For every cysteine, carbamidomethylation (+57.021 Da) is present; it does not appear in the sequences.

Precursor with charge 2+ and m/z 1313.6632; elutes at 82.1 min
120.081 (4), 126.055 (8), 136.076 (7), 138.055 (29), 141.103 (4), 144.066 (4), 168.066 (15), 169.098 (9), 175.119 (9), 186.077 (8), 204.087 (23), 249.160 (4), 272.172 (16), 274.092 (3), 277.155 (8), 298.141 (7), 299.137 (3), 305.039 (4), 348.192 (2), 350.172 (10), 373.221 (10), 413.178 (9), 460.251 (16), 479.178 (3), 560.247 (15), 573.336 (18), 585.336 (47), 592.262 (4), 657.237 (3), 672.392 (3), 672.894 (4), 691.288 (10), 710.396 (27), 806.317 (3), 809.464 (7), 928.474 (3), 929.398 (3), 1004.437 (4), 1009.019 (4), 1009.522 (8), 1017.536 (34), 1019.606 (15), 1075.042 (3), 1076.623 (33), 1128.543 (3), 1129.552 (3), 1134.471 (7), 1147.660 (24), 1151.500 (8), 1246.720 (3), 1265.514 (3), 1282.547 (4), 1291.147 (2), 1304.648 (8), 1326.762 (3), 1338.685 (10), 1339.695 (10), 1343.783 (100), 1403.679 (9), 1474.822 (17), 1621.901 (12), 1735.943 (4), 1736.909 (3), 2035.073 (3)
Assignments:
120.081	imm F
136.076	imm Y
175.119	y1
249.160	a2
272.172	y2
277.155	b2
299.137	internal PSN
348.192	b3
373.221	y3
413.178	internal PSNN
460.251	y4
479.178	internal YAED
560.247	internal PSNNF
573.336	y5
592.262	b5
672.392	y13²⁺
672.894	y13²⁺ 13C
691.288	internal PSNNFM
710.396	y6
809.464	y7
1004.437	b9
1009.019	y19-NH3²⁺
1009.522	y19-NH3²⁺ 13C
1017.536	y19²⁺
1019.606	y9
1075.042	y20²⁺
1076.623	y10
1134.471	b10-NH3
1147.660	y11
1151.500	b10
1246.720	y12
1265.514	b11-NH3
1282.547	b11
1304.648	p-NH3²⁺
1326.762	y13-NH3
1343.783	y13
1474.822	y14
1621.901	y15
1735.943	y16
Assignment: IYAEDPSNNFMPVAGPLVHLSTPR selected as M+1
Confidence in the match: 90%
Matched intensity: 67%; From protein: Methylcrotonoyl-CoA carboxylase subunit alpha, mitochondrial (MCCC1, Q96RQ3); Protein positions: 386-409; Protein's organism: Homo sapiens; Residues the ladder does not order: I1-Y2, P6-N8, P16-L17

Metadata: The biological source of the sample is Homo sapiens. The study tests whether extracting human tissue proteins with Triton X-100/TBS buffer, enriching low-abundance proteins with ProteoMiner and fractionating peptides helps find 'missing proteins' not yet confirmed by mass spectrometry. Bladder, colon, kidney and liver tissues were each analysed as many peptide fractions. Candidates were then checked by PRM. Sample details: material: kidney tissue; method: LC-MS/MS, Q Exactive HF. Protein digestion was performed with trypsin. The spectra were recorded with HCD fragmentation.